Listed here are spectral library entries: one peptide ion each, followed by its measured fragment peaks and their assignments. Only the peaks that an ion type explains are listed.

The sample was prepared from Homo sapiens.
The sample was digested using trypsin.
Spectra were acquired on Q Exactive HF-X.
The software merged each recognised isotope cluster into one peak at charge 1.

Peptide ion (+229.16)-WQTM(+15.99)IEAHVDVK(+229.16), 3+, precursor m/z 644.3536
[101.071, 4] [Imm-Q];[102.055, 7] [Imm-E];[110.071, 100] [Imm-H];[159.092, 3] [Imm-W];[181.109, 8] [internal-AH-CO];[209.104, 12] [internal-AH]
[209.140, 10] [internal-HV-CO];[230.171, 66] [cleaved tag];[237.135, 7] [internal-HV];[243.135, 3] [internal-IE];[308.172, 2] [internal-AHV];[338.147, 2] [internal-EAH]
[352.162, 4] [internal-HVD];[376.277, 37] [y_1];[388.255, 6] [a_1];[416.251, 11] [b_1];[423.200, 2] [internal-AHVD];[475.345, 45] [y_2]
[516.315, 3] [a_2];[544.309, 13] [b_2];[561.335, 2] [y_8-H2O^2+];[590.373, 55] [y_3];[617.359, 3] [a_3];[627.347, 17] [b_3-H2O]
[689.442, 37] [y_4];[728.395, 18] [b_4-CH4SO];[774.382, 13] [b_4-H2O];[792.393, 15] [b_4];[826.501, 22] [y_5];[841.479, 9] [b_5-CH4SO]
[897.539, 5] [y_6];[905.477, 4] [b_5];[970.522, 26] [b_6-CH4SO];[1026.583, 3] [y_7];[1034.521, 9] [b_6];[1041.559, 20] [b_7-CH4SO]
[1105.558, 9] [b_7];[1178.619, 3] [b_8-CH4SO];[1392.715, 5] [b_10-CH4SO]
Estimated confidence: 99%